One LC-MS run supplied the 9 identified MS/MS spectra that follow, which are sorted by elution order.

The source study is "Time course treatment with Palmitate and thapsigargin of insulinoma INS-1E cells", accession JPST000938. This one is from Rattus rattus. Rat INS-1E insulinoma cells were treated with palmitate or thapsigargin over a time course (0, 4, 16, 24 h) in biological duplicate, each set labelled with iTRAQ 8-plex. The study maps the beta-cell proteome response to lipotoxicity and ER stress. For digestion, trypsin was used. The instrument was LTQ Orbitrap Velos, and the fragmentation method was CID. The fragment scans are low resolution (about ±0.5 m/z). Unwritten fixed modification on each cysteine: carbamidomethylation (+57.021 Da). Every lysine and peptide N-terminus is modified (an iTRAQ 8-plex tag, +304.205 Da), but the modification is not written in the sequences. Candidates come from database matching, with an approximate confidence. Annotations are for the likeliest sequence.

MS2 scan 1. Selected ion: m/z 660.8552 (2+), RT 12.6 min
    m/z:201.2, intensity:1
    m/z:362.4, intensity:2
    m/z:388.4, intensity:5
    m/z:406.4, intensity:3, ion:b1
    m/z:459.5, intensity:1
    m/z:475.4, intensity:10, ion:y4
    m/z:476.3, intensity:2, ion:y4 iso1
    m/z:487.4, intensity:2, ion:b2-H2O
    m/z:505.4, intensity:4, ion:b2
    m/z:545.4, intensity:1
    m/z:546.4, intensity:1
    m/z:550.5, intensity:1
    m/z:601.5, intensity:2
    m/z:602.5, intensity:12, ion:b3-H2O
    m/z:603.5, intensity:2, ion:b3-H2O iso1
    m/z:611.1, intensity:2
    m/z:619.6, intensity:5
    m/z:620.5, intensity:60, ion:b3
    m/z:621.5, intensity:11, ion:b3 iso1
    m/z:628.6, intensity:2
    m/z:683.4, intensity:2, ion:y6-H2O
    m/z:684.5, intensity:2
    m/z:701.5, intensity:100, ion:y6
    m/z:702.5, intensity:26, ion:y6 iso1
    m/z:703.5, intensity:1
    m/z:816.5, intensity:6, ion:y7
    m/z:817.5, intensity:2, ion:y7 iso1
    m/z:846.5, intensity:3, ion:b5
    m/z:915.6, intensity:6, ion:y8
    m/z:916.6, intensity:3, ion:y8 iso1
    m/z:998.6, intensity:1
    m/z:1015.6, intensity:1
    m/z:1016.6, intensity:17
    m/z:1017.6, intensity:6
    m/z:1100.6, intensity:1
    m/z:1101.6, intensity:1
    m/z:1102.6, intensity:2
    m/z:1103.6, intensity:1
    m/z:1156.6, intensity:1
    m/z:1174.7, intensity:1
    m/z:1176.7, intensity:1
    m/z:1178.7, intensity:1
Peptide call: TVDPETQAR
Estimated confidence: very high

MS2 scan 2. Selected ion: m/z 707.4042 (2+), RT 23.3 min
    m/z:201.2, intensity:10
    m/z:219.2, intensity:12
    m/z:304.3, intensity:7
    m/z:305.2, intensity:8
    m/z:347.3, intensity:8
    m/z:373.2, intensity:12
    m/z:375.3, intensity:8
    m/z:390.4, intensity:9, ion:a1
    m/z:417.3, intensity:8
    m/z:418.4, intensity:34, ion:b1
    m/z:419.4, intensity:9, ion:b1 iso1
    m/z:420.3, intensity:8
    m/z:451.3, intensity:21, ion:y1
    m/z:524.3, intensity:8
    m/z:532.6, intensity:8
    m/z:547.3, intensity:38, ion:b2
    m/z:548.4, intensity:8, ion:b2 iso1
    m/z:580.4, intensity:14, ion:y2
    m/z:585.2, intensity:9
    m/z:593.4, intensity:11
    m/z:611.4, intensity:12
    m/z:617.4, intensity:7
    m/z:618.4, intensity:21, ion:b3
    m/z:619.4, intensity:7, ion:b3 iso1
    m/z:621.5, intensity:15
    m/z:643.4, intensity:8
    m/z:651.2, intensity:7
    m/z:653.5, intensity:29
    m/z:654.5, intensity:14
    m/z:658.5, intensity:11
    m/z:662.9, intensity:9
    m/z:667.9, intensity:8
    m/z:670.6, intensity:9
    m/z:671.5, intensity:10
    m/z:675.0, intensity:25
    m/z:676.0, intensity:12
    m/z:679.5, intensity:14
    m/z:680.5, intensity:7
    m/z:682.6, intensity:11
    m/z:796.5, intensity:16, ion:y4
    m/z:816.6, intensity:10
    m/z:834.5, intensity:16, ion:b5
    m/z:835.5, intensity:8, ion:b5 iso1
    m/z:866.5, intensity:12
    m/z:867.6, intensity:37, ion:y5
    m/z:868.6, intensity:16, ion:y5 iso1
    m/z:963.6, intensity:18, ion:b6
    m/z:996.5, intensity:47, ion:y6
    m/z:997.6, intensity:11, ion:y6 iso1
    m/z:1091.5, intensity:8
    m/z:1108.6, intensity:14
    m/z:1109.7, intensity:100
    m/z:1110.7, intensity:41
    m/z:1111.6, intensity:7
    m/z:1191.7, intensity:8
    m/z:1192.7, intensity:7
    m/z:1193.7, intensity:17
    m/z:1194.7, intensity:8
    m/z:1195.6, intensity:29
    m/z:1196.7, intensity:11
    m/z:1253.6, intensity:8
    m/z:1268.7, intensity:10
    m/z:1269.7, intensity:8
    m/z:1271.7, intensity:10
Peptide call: LEASEEK
Estimated confidence: high

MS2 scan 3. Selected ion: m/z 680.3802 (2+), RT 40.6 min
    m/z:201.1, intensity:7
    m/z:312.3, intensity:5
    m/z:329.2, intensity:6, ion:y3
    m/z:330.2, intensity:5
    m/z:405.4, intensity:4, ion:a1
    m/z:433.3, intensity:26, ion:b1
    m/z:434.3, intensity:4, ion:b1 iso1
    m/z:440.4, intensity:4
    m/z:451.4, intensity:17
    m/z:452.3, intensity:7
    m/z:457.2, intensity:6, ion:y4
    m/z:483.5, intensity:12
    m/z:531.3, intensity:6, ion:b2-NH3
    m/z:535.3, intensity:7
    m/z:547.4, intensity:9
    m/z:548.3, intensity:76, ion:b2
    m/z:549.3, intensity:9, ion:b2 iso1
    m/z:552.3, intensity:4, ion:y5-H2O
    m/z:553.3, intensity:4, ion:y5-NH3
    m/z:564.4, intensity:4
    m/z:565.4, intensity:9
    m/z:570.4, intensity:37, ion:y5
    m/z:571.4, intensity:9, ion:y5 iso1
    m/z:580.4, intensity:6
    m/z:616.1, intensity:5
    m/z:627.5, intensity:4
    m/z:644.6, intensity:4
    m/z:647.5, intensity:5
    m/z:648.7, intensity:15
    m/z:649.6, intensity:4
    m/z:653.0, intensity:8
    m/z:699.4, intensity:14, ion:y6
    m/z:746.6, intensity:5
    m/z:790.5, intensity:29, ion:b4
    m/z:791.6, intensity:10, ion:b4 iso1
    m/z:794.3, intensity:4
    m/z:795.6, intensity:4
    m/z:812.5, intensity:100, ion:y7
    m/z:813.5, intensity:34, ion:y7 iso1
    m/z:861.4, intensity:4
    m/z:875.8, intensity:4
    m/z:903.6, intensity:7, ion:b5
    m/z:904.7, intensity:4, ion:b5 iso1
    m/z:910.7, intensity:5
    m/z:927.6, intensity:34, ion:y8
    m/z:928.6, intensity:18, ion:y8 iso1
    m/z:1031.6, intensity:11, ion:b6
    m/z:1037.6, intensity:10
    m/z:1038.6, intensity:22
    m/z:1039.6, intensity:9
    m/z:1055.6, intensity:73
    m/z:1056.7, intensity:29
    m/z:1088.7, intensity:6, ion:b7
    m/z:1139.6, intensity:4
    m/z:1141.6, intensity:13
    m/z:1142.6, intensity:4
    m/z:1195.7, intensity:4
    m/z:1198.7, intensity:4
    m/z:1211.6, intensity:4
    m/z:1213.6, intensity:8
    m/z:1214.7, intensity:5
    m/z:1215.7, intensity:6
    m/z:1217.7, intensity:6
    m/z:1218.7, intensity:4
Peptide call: QDLEIQGPR
Estimated confidence: very high

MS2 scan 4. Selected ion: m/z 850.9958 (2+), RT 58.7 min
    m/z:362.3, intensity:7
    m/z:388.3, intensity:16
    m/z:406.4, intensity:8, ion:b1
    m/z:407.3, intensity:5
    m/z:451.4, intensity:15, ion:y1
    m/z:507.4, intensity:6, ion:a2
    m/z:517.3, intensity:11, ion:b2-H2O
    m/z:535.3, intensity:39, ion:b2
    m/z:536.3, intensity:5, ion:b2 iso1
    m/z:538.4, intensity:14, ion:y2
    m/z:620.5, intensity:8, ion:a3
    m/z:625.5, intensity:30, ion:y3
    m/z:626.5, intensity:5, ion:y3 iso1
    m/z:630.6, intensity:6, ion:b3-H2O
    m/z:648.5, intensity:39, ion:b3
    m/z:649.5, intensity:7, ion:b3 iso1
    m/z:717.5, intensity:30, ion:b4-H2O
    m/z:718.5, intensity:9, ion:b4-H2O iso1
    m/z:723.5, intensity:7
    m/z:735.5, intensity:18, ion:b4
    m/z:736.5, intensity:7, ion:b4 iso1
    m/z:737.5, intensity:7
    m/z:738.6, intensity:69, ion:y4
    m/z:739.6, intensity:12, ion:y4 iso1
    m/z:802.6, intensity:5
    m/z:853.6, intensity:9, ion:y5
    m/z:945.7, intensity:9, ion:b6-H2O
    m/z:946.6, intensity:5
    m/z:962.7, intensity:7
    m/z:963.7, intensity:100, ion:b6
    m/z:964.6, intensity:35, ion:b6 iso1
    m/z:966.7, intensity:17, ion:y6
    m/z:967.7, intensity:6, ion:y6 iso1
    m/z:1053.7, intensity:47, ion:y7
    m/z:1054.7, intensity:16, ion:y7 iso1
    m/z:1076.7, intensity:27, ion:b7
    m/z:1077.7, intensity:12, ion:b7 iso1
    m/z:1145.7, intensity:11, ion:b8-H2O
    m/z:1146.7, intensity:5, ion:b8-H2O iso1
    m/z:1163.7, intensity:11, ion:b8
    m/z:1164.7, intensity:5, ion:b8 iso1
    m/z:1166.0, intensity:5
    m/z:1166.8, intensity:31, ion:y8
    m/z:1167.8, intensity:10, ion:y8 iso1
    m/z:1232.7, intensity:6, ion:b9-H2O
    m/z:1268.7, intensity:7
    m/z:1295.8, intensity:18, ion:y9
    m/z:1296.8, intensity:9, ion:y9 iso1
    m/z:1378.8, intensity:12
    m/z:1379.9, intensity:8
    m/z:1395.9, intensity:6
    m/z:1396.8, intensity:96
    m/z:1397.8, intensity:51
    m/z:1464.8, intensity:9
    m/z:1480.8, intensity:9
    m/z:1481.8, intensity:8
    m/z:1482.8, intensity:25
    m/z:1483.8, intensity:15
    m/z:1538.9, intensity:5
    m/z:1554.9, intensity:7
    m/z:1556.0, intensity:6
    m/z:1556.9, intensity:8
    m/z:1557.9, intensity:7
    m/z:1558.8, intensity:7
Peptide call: TELSIDISSK
Estimated confidence: very high

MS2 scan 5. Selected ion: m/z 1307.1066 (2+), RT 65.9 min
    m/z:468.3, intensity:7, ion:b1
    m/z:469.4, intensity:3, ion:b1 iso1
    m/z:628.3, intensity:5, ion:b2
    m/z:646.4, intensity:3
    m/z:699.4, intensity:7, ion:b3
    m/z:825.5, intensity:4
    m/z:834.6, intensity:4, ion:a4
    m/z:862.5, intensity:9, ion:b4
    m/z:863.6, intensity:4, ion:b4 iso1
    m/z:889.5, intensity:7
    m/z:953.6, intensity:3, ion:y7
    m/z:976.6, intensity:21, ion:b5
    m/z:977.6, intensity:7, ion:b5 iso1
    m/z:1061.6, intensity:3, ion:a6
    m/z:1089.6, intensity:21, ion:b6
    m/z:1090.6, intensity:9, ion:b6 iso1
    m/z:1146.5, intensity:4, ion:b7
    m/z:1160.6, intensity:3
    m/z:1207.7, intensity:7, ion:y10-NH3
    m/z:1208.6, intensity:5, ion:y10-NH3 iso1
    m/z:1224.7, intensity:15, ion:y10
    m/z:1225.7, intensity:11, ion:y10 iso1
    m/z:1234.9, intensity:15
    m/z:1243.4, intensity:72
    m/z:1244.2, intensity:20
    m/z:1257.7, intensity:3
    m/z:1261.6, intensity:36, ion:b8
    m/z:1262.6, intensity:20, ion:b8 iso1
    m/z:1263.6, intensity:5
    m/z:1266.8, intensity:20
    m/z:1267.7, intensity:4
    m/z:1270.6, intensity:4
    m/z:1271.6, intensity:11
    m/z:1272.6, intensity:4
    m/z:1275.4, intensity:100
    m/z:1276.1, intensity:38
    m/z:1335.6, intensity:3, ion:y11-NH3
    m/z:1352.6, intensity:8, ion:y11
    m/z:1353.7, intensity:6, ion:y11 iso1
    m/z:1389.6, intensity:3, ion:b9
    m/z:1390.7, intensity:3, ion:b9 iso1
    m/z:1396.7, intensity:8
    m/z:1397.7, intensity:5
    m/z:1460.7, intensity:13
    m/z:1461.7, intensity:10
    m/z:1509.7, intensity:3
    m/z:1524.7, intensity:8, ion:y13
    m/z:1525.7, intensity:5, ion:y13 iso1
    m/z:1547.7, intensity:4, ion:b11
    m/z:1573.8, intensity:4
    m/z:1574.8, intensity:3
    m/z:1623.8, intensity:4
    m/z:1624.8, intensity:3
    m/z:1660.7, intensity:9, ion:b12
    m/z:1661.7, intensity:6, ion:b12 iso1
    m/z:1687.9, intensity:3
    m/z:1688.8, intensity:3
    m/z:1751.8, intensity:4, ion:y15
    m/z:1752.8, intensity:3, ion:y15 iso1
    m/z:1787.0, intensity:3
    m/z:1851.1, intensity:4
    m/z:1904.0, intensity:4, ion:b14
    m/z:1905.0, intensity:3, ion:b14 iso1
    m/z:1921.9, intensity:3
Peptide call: YCAYNIGDQSAINELM(ox)QM(ox)R
Estimated confidence: very high

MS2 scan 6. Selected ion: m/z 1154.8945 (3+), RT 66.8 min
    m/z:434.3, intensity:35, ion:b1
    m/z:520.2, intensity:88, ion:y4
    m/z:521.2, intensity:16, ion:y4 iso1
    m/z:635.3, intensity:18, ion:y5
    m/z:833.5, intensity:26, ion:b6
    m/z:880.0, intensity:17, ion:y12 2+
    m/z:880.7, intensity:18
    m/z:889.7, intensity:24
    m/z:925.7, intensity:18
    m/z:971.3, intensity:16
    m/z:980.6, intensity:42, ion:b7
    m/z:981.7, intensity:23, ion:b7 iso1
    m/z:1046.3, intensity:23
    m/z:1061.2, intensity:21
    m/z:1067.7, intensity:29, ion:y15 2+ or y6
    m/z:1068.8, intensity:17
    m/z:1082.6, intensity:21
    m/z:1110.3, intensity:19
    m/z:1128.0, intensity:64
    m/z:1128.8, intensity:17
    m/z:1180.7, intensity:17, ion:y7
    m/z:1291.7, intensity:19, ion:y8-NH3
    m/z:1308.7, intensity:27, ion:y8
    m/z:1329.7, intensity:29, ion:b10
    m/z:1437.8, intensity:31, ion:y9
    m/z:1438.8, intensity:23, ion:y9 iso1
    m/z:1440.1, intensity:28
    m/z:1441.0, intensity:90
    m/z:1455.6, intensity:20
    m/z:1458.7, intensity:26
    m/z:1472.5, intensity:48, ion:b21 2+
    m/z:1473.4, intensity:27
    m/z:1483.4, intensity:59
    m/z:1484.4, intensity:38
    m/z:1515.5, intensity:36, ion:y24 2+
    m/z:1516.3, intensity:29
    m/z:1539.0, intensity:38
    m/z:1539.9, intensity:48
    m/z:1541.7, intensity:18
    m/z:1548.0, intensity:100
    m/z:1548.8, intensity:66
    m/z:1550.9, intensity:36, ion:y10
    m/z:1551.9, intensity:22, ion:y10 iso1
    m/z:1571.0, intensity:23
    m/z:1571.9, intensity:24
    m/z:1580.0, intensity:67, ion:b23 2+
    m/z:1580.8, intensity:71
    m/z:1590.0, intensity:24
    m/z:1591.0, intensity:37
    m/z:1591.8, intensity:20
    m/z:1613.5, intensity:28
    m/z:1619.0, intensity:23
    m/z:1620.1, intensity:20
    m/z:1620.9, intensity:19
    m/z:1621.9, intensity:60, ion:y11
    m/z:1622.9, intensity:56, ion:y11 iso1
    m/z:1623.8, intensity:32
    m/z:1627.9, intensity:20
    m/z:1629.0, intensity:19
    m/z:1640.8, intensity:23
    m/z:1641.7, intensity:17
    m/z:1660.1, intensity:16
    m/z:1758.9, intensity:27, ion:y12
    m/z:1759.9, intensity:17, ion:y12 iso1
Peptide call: EGGGNNFYGEEM(ox)VHALEQLKDSEER
Estimated confidence: very high

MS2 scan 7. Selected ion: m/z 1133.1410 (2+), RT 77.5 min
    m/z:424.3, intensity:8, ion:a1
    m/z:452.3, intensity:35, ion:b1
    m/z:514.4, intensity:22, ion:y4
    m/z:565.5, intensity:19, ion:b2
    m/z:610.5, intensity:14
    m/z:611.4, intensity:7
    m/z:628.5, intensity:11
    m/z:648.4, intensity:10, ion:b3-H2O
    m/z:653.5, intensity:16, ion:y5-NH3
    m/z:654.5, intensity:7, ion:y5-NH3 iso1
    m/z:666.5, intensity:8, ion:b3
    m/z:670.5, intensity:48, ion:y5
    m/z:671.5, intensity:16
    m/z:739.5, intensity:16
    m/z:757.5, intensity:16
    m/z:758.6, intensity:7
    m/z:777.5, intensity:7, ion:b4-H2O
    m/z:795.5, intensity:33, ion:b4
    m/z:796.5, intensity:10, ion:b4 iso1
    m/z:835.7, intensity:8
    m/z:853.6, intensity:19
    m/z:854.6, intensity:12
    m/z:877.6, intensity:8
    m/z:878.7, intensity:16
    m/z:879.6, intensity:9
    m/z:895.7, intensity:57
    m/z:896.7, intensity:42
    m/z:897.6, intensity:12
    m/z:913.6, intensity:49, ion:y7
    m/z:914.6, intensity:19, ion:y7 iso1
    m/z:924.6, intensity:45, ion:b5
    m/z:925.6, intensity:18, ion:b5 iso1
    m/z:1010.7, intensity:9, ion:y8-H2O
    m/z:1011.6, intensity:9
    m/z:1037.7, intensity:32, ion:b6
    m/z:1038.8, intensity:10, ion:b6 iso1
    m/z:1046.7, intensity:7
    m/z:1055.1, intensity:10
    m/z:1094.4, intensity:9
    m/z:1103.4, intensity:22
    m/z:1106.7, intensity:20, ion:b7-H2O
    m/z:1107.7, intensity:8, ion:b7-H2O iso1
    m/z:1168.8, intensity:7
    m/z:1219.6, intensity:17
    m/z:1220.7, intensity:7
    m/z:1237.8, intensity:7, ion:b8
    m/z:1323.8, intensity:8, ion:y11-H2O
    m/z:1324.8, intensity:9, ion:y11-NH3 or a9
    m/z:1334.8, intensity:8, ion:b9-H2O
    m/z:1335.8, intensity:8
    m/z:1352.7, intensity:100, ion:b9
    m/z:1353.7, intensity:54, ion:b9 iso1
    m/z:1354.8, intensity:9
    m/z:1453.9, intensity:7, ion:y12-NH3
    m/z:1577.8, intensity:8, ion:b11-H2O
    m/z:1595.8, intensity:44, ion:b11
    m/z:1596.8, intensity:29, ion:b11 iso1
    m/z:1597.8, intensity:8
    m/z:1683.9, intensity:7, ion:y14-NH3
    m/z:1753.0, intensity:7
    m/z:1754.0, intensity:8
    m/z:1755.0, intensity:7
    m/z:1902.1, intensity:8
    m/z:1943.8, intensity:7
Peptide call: FLTEELSLDQDRIIIR
Estimated confidence: very high

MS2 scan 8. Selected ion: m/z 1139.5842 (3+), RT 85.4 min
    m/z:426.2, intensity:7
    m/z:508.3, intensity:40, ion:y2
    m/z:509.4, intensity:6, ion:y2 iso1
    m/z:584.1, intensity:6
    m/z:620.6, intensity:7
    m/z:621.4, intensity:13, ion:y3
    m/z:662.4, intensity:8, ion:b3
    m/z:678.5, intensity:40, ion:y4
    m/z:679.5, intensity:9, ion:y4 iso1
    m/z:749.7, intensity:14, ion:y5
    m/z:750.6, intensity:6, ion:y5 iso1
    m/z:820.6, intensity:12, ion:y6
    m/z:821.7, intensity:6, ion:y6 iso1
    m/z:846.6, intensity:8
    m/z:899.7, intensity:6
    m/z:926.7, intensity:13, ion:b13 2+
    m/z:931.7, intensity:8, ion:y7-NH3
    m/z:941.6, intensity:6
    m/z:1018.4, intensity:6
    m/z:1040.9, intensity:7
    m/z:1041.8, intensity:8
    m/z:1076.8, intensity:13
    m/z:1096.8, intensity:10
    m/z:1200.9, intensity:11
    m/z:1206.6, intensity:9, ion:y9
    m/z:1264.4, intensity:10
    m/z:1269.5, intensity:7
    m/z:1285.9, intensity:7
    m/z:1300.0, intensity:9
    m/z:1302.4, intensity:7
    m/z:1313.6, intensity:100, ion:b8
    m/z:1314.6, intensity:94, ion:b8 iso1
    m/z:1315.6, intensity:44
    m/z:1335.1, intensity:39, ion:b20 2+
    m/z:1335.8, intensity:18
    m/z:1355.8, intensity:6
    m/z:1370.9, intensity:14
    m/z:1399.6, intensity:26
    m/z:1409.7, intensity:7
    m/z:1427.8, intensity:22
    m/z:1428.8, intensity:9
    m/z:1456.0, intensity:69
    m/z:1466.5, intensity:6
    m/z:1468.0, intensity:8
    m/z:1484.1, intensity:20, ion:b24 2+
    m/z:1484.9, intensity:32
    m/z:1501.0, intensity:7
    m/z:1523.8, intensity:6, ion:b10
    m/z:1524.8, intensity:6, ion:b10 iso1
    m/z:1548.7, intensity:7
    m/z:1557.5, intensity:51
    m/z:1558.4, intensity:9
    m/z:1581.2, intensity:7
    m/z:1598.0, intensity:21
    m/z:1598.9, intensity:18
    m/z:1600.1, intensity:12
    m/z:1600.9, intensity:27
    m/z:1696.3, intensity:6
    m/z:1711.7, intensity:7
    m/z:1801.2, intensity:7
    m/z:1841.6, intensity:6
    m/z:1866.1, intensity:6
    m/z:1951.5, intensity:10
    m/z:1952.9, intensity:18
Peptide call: NNECCM(ox)AIPLSQIVFIEEQAAGIGK
Estimated confidence: high

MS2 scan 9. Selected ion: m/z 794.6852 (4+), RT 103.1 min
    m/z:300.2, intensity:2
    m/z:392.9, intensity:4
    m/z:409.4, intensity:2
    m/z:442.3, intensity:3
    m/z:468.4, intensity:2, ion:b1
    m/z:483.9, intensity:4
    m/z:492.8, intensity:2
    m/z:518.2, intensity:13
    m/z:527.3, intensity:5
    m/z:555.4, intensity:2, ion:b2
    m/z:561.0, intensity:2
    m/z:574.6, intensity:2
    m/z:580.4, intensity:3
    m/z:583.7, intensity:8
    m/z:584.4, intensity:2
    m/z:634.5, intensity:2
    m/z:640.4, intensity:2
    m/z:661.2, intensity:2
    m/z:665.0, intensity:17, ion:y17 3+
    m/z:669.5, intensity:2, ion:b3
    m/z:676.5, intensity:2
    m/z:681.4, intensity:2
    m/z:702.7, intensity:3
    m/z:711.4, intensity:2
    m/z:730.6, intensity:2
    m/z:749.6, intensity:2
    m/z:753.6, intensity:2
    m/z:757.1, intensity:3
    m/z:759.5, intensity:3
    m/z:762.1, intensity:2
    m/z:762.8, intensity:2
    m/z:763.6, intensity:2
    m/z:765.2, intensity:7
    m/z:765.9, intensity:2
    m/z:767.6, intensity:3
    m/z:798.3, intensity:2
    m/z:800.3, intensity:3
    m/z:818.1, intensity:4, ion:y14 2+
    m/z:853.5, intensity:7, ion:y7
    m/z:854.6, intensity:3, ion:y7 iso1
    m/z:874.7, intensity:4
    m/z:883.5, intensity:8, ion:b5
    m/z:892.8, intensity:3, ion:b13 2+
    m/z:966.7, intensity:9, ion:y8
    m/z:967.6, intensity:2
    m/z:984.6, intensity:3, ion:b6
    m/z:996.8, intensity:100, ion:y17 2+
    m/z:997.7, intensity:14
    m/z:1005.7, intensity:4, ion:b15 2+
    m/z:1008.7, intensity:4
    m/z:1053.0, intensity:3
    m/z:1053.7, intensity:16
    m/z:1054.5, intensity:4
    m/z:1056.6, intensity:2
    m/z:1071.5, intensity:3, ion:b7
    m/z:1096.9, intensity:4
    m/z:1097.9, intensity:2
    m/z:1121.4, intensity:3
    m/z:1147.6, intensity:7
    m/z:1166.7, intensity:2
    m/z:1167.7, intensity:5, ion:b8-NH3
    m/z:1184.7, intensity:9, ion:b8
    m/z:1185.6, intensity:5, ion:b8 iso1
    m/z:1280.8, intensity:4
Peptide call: YSNDVTSLPFLLEILTVLPEEVHSR
Estimated confidence: very high